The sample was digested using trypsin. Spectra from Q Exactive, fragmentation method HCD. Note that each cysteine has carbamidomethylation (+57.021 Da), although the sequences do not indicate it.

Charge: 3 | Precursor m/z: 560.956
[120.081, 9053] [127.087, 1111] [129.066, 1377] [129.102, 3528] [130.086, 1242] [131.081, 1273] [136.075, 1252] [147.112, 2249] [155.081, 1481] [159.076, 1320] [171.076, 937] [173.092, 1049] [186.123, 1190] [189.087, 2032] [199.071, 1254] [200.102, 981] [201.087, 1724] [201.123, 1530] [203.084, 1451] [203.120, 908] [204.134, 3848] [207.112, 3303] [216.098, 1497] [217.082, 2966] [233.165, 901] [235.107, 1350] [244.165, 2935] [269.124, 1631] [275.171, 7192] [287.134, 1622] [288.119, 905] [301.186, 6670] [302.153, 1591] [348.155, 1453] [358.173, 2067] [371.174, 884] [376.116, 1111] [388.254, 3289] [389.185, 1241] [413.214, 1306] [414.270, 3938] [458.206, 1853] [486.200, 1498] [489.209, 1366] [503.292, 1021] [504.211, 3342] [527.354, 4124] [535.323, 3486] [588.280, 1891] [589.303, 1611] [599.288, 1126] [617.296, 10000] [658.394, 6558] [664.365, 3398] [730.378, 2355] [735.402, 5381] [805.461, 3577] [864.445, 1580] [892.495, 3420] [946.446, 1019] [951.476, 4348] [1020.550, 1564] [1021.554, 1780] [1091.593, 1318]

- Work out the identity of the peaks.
  - imm. F, 120.081
- int. AG, 129.066
- y1-H2O, 129.102
- y1-NH3, 130.086
- y1, 147.112
- int. EA-CO, 173.092
- y2-H2O, 186.123
- int. SE-CO, 189.087
- int. SE-H2O, 199.071
- int. EA, 201.087
- int. IS, 201.123
- y2, 204.134
- int. SE, 217.082
- y3, 275.171
- int. SEA, 288.119
- int. AEF, 348.155
- b3-H2O, 371.174
- int. MED, 376.116
- y4, 388.254
- b3, 389.185
- b4-H2O, 486.200
- b4, 504.211
- y5, 535.323
- a5, 589.303
- b5-H2O, 599.288
- b5, 617.296
- y6, 664.365
- b6, 730.378
- y7, 735.402
- y8, 864.445
- b8, 946.446
- y9, 951.476

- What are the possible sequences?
  KMEDIISEAEFLAGK (prob. 99%)
Looks chimeric with: ASQAMVAGASFMLLGPK (3+, m/z 560.29): b2 159.076, y2 244.165, b3 287.134, y3 301.186, b4 358.173, y4 414.270, b5 489.209, y5 527.354, b6 588.280, y6 658.394, y7 805.461, y8 892.495, y10 1020.550, y11 1091.593